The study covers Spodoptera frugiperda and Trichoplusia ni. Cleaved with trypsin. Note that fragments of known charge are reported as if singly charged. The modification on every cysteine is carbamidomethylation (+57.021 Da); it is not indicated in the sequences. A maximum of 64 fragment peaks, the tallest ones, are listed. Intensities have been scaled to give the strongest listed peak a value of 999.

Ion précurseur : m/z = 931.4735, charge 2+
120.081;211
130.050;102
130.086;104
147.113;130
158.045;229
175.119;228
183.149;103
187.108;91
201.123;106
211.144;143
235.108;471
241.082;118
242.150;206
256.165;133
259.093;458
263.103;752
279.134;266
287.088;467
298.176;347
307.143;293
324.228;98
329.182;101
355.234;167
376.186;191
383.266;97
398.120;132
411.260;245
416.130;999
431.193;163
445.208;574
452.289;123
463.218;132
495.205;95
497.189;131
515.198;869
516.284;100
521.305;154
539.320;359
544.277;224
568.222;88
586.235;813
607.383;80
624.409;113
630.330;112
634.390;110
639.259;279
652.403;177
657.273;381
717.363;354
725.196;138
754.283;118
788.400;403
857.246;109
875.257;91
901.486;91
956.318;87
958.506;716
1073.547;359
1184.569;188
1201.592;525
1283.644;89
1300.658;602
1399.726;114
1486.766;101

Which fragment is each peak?
y1	175.119
y4	516.284
y5	630.330
y6	717.363
y7	788.400
y8	901.486
y9	958.506
y11	1201.592
y12	1300.658
y13	1399.726
y14	1486.766
b2	263.103
b3	376.186
b4	463.218
y11-NH3	1184.569
y12-NH3	1283.644
b4-H2O	445.208
b5-H2O	544.277
a2	235.108
SV internal	187.108
IS internal	201.123
GLA internal	242.150
GLAS internal	329.182
F immonium	120.081

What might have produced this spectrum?
DFISVVQDGLASNNNIR
Assignment confidence: almost certain, 99%
Alternatives: none found

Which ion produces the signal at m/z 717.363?
The m/z 717.363 peak is y6, meaning the last 6 residues (SNNNIR), charge 1+.